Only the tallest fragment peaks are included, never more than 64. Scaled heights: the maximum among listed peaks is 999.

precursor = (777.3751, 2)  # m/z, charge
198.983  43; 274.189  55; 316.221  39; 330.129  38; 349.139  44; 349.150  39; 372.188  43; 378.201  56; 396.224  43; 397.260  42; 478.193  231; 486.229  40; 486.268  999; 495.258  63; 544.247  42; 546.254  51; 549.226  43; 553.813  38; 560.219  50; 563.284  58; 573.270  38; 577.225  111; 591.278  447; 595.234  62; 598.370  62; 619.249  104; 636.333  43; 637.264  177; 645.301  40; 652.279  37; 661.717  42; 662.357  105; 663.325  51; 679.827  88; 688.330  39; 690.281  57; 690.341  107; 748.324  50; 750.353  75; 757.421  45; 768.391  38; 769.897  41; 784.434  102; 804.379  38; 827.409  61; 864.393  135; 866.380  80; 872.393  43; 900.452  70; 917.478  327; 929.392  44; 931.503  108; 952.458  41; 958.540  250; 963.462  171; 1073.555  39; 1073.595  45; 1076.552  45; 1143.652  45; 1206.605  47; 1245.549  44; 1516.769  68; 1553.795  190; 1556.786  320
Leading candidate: GGYAEIVNLC(triox)PDVR 90%
Elemental formula: C65H104N18O24S
Calculated mass: 1552.7192 Da
Error: +10.6 ppm
Share of listed intensity explained: 52%
Cleavages seen: 8 of 13
Observed mass: 1552.736 Da
Peak identities:
198.983  43 = none; 274.189  55 = y2; 316.221  39 = none; 330.129  38 = none; 349.139  44 = none; 349.150  39 = b4; 372.188  43 = y3-NH3; 378.201  56 = none; 396.224  43 = none; 397.260  42 = none; 478.193  231 = b5; 486.229  40 = none; 486.268  999 = y4; 495.258  63 = none; 544.247  42 = none; 546.254  51 = none; 549.226  43 = none; 553.813  38 = none; 560.219  50 = none; 563.284  58 = a6; 573.270  38 = b6-H2O; 577.225  111 = none; 591.278  447 = b6; 595.234  62 = none; 598.370  62 = none; 619.249  104 = y5-H2O; 636.333  43 = none; 637.264  177 = y5; 645.301  40 = none; 652.279  37 = none; 661.717  42 = none; 662.357  105 = a7; 663.325  51 = none; 679.827  88 = none; 688.330  39 = none; 690.281  57 = none; 690.341  107 = b7; 748.324  50 = none; 750.353  75 = y6; 757.421  45 = none; 768.391  38 = none; 769.897  41 = none; 784.434  102 = none; 804.379  38 = b8; 827.409  61 = none; 864.393  135 = y7; 866.380  80 = none; 872.393  43 = none; 900.452  70 = b9-NH3; 917.478  327 = b9; 929.392  44 = none; 931.503  108 = none; 952.458  41 = none; 958.540  250 = none; 963.462  171 = y8; 1073.555  39 = none; 1073.595  45 = none; 1076.552  45 = y9; 1143.652  45 = none; 1206.605  47 = none; 1245.549  44 = none; 1516.769  68 = none; 1553.795  190 = none; 1556.786  320 = none

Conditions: The digesting enzyme was trypsin. Instrument for these spectra: timsTOF Pro.